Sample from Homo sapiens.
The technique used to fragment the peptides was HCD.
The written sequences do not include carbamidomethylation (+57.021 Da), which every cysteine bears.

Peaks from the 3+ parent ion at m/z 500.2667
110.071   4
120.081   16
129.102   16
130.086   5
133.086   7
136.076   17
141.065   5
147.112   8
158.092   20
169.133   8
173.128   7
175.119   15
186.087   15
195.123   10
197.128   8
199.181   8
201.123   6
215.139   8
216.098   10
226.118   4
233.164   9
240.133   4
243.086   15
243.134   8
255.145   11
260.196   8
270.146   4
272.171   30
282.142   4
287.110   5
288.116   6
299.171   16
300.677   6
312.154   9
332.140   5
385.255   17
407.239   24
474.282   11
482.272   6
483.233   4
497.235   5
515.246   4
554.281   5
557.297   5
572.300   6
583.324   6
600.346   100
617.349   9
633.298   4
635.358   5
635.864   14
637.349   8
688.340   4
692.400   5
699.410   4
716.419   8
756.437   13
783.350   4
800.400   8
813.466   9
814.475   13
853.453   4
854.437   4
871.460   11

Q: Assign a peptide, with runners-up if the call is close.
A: NAIESLDGVTNLPR (confidence 99%)

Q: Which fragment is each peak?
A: 600.346 is y5 | 272.171 is y2 | 158.092 is a2 | 385.255 is y3 | 299.171 is b3 | 175.119 is y1 | 186.087 is b2 | 756.437 is y7 | 255.145 is y2-NH3 | 871.460 is y8 | 216.098 is internal-TN | 215.139 is internal-IE-CO | 243.134 is internal-IE | 173.128 is internal-SL-CO | 300.677 is y5^2 | 482.272 is y4-NH3 | 583.324 is y5-NH3 | 201.123 is internal-SL | 497.235 is b5-H2O | 282.142 is b3-NH3 | 699.410 is y6 | 515.246 is b5 | 783.350 is b8-NH3 | 853.453 is y8-H2O | 854.437 is y8-NH3

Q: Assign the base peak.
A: m/z 600.346 is assigned as y5, that is, the last 5 residues (TNLPR), charge 1+.